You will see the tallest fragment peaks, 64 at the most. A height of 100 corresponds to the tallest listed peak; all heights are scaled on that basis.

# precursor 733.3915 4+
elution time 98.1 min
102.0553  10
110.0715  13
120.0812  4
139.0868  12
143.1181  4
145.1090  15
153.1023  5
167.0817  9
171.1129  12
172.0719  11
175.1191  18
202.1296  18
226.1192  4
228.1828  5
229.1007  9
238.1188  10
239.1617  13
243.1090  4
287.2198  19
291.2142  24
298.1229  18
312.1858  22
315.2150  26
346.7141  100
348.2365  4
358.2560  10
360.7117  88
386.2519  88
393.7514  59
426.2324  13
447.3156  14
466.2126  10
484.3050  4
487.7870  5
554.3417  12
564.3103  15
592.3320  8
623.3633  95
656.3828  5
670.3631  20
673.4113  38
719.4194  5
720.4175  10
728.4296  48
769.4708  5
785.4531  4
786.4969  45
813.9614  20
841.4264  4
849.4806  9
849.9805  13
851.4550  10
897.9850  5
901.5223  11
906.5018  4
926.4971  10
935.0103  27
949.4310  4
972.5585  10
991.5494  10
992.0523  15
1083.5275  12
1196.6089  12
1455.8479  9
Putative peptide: (itraq4)-GIAPAS(ph)PMLGNAGNPNK(itraq4)ADIPERK(itraq4)
Match probability: 99%
Intensity explained: 65% | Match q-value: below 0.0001 | Measured neutral mass: 2929.537 Da | Stretches of unproven order: P4-A5, S6-M8, P15-K17, P21-E22
Assignments:
- imm. E, 102.06
- internal-LG-CO, 143.12
- tag ion, 145.11
- internal-LG, 171.11
- internal-GN, 172.07
- b1, 202.13
- internal-PM, 229.10
- internal-GNA, 243.11
- a2, 287.22
- y1, 291.21
- b2, 315.22
- a3, 358.26
- b3, 386.25
- y5++, 393.75
- y2, 447.32
- b5, 554.34
- b6-H3PO4, 623.36
- y4-NH3, 656.38
- internal-PNK(itraq4)AD, 670.36
- y4, 673.41
- y10-H2O++, 719.42
- b7-H3PO4, 720.42
- y10++, 728.43
- y5-NH3, 769.47
- y11++, 785.45
- y5, 786.50
- y12++, 813.96
- y13++, 849.48
- y13++ 13C, 849.98
- b8-H3PO4, 851.46
- y14-NH3++, 897.99
- y6, 901.52
- y14++, 906.50
- y15-NH3++, 926.50
- y15++, 935.01
- b8, 949.43
- y7, 972.56
- y16++, 991.55
- y16++ 13C, 992.05
- y10, 1455.85

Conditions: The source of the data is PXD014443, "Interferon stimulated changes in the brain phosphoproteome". Organism of origin: Mus musculus. Digestion was done with trypsin. The spectra were recorded on Q Exactive.